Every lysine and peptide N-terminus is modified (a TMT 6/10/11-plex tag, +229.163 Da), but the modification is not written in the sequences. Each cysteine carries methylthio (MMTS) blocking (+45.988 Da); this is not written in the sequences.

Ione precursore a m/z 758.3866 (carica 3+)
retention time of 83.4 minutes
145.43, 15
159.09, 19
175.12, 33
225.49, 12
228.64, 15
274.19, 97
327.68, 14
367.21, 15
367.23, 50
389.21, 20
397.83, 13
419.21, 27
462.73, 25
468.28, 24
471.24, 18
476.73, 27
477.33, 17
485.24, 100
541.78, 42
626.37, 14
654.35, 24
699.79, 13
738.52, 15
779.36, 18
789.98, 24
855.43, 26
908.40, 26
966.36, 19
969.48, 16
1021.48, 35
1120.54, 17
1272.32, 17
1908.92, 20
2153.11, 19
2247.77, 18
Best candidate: HTWSNNLAVLECLQDVR (confident)
Modifications: only the fixed ones
Molecular formula: C95[13C]4H158N27[15N]O29S2
Calculated mass: 2272.1295 Da
Matched intensity: 70%
Cleavages seen: 13 of 16
Source protein: Golgi apparatus protein 1 (GLG1, G1SJQ2)
Residues: 128-144
Taxon: Oryctolagus cuniculus
Stretches of unproven order: S4-N5, C12-Q14
Peak annotations: 159.09 = W immonium, 175.12 = y1, 274.19 = y2, 327.68 = b3^2, 367.23 = b1, 389.21 = y3, 419.21 = b5-18^2, 468.28 = b2, 476.73 = b6-17^2, 485.24 = b6^2, 541.78 = b7^2, 626.37 = a3, 654.35 = b3, 779.36 = y6, 855.43 = b5, 908.40 = y7, 969.48 = b6, 1021.48 = y8, 1120.54 = y9

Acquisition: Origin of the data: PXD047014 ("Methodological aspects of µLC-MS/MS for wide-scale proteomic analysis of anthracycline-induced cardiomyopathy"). The sample originates from Oryctolagus cuniculus. LV myocardium lysed in SDC/urea, TCEP/MMTS, acetone precipitation, Lys-C/trypsin digestion, TMT 10-plex labelling and pooling, high-pH reversed-phase fractionation, microflow (HALO C18, 1 mm) or nanoflow LC on Q Exactive Plus, positive mode MS2. The sample: strain: New Zealand White; material: left ventricular myocardium; tmt channels: daunorubicin-treated and saline control, 3 animals each. Proteins were digested with trypsin. Fragmentation used: HCD.